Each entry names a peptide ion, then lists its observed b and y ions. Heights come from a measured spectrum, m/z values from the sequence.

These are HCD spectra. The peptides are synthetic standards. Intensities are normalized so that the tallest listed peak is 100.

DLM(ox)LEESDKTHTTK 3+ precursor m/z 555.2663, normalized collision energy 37
147.1128 71 y1
229.1183 91 b2
243.6372 6 y4++
248.1605 81 y2
349.2082 80 y3
358.2085 16 y6++
376.1537 55 b3
415.7220 8 y7++
459.2380 27 y8++
486.2671 61 y4
489.2378 5 b4
523.7593 36 y9++
587.3148 79 y5
588.2806 69 y10++
644.8226 100 y11++
715.4097 49 y6
718.3403 57 y12++
830.4366 28 y7
917.4687 68 y8
1046.5112 68 y9
1175.5538 54 y10
1288.6379 11 y11

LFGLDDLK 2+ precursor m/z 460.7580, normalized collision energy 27
147.1128 4 y1
260.1969 13 y2
261.1598 15 b2
318.1812 3 b3
375.2238 5 y3
404.2160 6 y7++
490.2508 3 y4
603.3348 3 y5
660.3563 100 y6
807.4247 41 y7

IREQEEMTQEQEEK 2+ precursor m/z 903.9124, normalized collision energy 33
147.1128 73 y1
270.1924 20 b2
276.1554 80 y2
399.2350 16 b3
405.1980 43 y3
509.2371 11 b8++
527.2936 14 b4
533.2566 43 y4
573.2664 7 b9++
637.7877 19 b10++
656.3362 37 b5
662.2991 34 y5
701.8170 12 b11++
766.3383 11 b12++
785.3788 77 b6
790.3577 13 y6
830.8596 8 b13++
847.3703 6 y13++
891.4054 21 y7
916.4193 73 b7
1017.4670 52 b8
1022.4459 17 y8
1145.5255 73 b9
1151.4885 16 y9
1274.5681 100 b10
1280.5311 8 y10
1402.6267 42 b11
1408.5897 8 y11
1531.6693 44 b12
1537.6322 6 y12
1660.7119 26 b13

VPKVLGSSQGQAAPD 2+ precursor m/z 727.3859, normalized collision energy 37
197.1284 2 b2
231.0975 100 y2
302.1347 6 y3
325.2234 5 b3
424.2918 6 b4
448.7636 1 b9++
477.2744 1 b10++
537.3759 5 b5
541.3036 1 b11++
576.8222 1 b12++
594.3973 2 b6
681.4294 2 b7
768.4614 1 b8
896.5200 2 b9
953.5414 2 b10
1081.6000 2 b11
1152.6372 3 b12
1223.6743 4 b13